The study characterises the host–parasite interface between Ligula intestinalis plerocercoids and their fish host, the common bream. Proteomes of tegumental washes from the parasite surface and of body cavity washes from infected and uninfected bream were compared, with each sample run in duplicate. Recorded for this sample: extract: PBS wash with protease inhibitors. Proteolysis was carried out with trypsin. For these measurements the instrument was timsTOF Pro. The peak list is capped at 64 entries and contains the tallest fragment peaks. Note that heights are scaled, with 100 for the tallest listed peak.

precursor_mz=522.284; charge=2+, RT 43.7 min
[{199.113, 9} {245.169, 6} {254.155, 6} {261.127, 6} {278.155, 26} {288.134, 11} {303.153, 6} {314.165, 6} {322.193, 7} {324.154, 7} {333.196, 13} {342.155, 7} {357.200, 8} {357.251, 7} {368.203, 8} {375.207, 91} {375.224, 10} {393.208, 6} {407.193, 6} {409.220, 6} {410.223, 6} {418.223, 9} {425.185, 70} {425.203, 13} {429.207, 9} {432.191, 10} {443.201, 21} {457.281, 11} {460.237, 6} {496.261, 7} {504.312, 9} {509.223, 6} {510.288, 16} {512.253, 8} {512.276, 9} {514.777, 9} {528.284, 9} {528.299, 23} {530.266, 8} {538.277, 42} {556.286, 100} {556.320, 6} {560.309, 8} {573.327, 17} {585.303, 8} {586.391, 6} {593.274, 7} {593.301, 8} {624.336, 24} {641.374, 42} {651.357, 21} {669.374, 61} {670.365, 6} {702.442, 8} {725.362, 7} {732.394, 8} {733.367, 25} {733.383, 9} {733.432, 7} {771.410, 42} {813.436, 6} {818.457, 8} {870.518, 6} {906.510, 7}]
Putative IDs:
- HGFTLIPMK: very high
Elemental formula: C49H78N12O11S
Calculated monoisotopic mass: 1042.5634 Da
Bonds covered: 6 of 8
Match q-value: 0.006
Order not shown by the fragments: G2-F3, M8-K9
Labelled peaks:
y2 278.16
y3 375.21
y8 906.51
b3 342.16
b4 443.20
b5 556.29
b6 669.37
y2-NH3 261.13
b4-H2O 425.19
b5-H2O 538.28
b6-H2O 651.36
a3 314.17
a6 641.37